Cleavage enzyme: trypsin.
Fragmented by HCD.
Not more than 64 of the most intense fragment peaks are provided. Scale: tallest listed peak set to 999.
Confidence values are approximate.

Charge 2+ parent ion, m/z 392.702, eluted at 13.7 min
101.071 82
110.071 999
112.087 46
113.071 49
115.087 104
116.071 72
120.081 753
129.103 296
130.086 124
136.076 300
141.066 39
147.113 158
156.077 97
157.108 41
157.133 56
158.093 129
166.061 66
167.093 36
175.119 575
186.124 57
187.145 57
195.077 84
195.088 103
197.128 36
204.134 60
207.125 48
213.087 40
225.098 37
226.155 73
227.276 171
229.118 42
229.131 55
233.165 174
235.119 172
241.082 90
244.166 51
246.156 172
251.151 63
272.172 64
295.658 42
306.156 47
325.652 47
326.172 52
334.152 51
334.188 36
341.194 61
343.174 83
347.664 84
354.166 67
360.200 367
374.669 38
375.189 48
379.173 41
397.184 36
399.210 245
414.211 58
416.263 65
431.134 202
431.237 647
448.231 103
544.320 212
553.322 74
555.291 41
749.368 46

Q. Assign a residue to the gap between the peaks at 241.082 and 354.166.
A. Spacing 113.084 -> leucine or isoleucine (L/I), residue mass 113.084.

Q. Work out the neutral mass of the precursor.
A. 783.389 Da [(m/z − 1.00728) × 2].

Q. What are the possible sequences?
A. (pyro)-QELANAR, high

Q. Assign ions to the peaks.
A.
431.237 y(4)
175.119 y(1)
360.200 y(3)
544.320 y(5)
246.156 y(2)
158.093 y(1)-NH3
241.082 b(2)
343.174 y(3)-NH3
101.071 imm. Q
354.166 b(3)
414.211 y(4)-NH3
229.131 y(2)-NH3
326.172 a(3)
112.087 imm. R-NH3
157.108 y(1)-H2O
213.087 a(2)